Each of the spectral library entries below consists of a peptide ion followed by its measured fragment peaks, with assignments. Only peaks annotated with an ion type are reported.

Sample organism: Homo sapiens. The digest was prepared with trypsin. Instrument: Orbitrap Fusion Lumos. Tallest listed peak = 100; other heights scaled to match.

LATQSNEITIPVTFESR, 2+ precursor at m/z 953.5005
101.07 2 immonium Q
157.13 3 a2
185.13 8 b2
230.11 9 int TQ
262.15 6 y2
268.16 4 b3-H2O
286.17 3 b3
444.21 3 int SNEI
538.26 4 y4
639.31 7 y5
726.34 4 b7-H2O
727.32 5 b7-NH3
744.35 5 b7
835.43 100 y7
940.47 7 b9-H2O
948.51 16 y8
1049.56 52 y9
1162.64 26 y10
1291.68 12 y11
1405.72 10 y12
1492.76 18 y13
P(correct): 99%